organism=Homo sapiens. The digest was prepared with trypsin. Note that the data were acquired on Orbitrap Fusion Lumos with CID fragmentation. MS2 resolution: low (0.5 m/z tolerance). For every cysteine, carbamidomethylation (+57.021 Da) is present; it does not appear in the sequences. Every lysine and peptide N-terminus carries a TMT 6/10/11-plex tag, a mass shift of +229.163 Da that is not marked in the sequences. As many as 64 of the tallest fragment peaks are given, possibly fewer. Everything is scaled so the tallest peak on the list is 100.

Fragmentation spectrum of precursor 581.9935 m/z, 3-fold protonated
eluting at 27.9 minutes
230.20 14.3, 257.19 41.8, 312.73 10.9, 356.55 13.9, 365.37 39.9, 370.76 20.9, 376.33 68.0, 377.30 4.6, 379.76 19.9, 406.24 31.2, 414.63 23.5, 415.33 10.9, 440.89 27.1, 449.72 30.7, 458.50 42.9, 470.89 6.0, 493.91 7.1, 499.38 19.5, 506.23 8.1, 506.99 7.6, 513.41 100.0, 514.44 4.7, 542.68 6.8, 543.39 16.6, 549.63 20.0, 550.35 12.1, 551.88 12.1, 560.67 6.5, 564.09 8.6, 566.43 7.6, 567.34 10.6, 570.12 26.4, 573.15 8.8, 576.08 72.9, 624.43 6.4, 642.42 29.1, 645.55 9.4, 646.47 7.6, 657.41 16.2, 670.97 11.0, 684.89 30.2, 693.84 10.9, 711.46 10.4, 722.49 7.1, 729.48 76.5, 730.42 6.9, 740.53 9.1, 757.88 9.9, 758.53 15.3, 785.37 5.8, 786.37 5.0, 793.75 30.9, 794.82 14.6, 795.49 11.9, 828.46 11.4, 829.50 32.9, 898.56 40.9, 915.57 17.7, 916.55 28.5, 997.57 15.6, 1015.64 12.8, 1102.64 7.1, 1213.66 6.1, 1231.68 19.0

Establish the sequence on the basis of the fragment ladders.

Precursor m/z 581.9935, charge 3+, neutral mass 1742.959 Da.

Starting from water plus a proton (19.018), the y series reads from the C-terminus:
y1 376.33: +357.31 = K(+229.16)
y2 513.41: +137.08 = H
y3 642.42: +129.01 = E
y4 729.48: +87.06 = S
y5 828.46: +98.98 = V
y6 915.57: +87.11 = S
From the final y ion to the full peptide (MH+): 828.40 = a gap of unknown composition

Beginning at a proton (1.007), read the b ions from the N-terminus:
b(n) 543.39: +542.38 = a gap of unknown composition
b(n) 657.41: +114.02 = N
b(n) 758.53: +101.12 = T
b(n) 829.50: +70.97 = A
b(n) 916.55: +87.05 = S
b(n) 1015.64: +99.09 = V
b(n) 1102.64: +87.00 = S
b(n) 1231.68: +129.04 = E
Last b ion to MH+ minus water: 494.28 = a gap that may be H + K(+229.16) (this step gives no order)

Result: <542.38>NTASVSEHK, incomplete where a mass is shown.

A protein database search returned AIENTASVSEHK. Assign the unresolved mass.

542.38: [+229.1629]-AIE, 542.327 by calculation
Peptide mass: 1742.957 Da (calculated).

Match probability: 0.99
Peak annotations:
y2: 513.41
y4: 729.48
precursor-H2O 3+: 576.08
y1: 376.33
y6 2+: 458.50
y2 2+: 257.19
b7-H2O or y6-NH3: 898.56
y4 2+: 365.37
b6: 829.50
b6-H2O 2+: 406.24
b11 2+: 684.89
y3: 642.42
b7: 916.55
b5 2+: 379.76
b8-H2O 2+: 499.38
b10: 1231.68
y6: 915.57
b3: 543.39
b4: 657.41
b8-H2O: 997.57
b5: 758.53
b8: 1015.64
b9 2+: 551.88
y5: 828.46
b6 2+: 415.33
y4-H2O: 711.46
b5-H2O: 740.53
y7 2+: 493.91
b9: 1102.64
y11 2+: 722.49
y4 isotope: 730.42
y3-H2O: 624.43
b10-H2O: 1213.66
y2 isotope: 514.44
y1 isotope: 377.30